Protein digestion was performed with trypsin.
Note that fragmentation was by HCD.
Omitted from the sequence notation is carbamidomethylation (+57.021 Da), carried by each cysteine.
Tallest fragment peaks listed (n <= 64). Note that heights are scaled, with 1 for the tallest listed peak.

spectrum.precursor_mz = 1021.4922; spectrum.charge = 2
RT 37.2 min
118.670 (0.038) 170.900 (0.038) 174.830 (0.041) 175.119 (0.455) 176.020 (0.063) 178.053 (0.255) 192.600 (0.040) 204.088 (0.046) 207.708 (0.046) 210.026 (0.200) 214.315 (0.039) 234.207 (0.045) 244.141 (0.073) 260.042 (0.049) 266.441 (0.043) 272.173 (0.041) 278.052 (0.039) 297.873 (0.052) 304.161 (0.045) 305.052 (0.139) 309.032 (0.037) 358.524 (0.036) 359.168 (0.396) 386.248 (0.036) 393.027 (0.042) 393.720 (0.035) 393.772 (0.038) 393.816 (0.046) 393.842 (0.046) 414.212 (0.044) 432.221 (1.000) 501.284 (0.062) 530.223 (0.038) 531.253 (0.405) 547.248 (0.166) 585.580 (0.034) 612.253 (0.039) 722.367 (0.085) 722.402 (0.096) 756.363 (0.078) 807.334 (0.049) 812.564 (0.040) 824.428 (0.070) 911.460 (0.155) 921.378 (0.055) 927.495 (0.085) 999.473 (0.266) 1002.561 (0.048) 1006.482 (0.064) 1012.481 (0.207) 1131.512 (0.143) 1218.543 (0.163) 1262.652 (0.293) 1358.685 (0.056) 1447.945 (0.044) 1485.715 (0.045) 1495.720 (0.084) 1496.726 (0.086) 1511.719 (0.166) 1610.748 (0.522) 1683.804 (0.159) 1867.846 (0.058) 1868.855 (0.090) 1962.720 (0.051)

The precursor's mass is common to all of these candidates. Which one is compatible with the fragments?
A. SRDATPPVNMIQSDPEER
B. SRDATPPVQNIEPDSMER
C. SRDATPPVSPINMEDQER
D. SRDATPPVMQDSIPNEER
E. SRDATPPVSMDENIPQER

Pick C, SRDATPPVSPINMEDQER. Matches among the b and y ions: 11 for A, 11 for B, 19 for C, 13 for D and 15 for E.

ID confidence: high, 99%
Peak assignments: {"175.119": "y1", "304.161": "y2", "432.221": "y3", "547.248": "y4", "807.334": "y6", "921.378": "y7", "1131.512": "y9", "1218.543": "y10", "1511.719": "y13", "756.363": "y13(2+)", "1683.804": "y15", "244.141": "b2", "359.168": "b3", "531.253": "b5", "824.428": "b8", "911.460": "b9", "1495.720": "b14", "1610.748": "b15", "1867.846": "b17", "414.212": "y3-H2O", "530.223": "y4-NH3", "1012.481": "prec-H2O(2+)", "1496.726": "b14 13C", "1868.855": "b17 13C"}